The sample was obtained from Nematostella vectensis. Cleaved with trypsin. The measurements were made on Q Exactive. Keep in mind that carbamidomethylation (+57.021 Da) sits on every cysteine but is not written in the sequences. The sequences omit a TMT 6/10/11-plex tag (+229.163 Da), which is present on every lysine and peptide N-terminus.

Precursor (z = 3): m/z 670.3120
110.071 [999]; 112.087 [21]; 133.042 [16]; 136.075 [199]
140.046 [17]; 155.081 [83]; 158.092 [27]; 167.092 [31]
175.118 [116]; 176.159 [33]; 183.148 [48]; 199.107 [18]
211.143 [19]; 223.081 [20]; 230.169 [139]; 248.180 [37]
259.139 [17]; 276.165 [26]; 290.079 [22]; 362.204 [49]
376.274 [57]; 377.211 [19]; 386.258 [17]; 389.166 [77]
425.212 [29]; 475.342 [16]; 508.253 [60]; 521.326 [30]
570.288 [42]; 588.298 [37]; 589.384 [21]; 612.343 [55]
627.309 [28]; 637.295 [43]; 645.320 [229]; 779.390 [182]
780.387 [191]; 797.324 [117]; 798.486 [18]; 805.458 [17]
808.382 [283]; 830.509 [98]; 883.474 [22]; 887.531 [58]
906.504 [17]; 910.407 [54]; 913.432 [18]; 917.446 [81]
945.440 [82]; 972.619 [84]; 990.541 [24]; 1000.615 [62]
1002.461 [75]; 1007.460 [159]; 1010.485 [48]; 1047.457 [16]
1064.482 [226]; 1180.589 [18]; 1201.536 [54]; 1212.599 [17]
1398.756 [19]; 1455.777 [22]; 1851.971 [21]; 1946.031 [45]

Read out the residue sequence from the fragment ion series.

The neutral mass of the precursor (m/z 670.3120, 3+) is 2007.914 Da.

The y series goes from the C-terminus, and its starting value is water plus a proton (19.018):
y1 175.118: +156.100 = R
y2 276.165: +101.047 = T
y3 377.211: +101.046 = T
y4 508.253: +131.042 = M
y5 637.295: +129.042 = E
y6 797.324: +160.029 = C(+57.02)
y7 910.407: +113.083 = L/I
y8 1007.460: +97.053 = P
y9 1064.482: +57.022 = G
y10 1201.536: +137.054 = H
Spacing between the final y ion and MH+: 807.39 = a gap of unknown composition

For the b series, read from the N-terminus and start from a proton (1.007):
b(n) 588.298: +587.291 = a gap of unknown composition
b(n) 645.320: +57.022 = G
b(n) 808.382: +163.062 = Y
b(n) 945.440: +137.058 = H
b(n) 1002.461: +57.021 = G
b(n) 1212.599: +210.138 = tentatively L/I + P, order unknown

What the steps support is (587.291 Da)GYHGPLCEMTTR; they leave the rest open. Mass does not tell L from I, so L stands for either.

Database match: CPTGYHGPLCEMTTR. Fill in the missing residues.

(+229.16)-C(+57.02)PT accounts for the 587.291 gap (calc. 587.294).
The peptide's calculated mass is 2007.917 Da.

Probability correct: 99%
Labelled peaks: 175.118 y1; 276.165 y2; 377.211 y3; 508.253 y4; 637.295 y5; 797.324 y6; 910.407 y7; 1007.460 y8; 1064.482 y9; 1201.536 y10; 588.298 b3; 645.320 b4; 808.382 b5; 945.440 b6; 1002.461 b7; 1212.599 b9; 158.092 y1-NH3; 259.139 y2-NH3; 1047.457 y9-NH3; 570.288 b3-H2O; 627.309 b4-H2O; 362.204 a1; 780.387 a5; 917.446 a6; 155.081 internal-GP; 183.148 internal-PL-CO; 199.107 internal-PT; 211.143 internal-PL; 290.079 internal-CE; 110.071 imm H; 112.087 imm R-NH3; 133.042 imm C(cam); 136.075 imm Y; 230.169 whole tag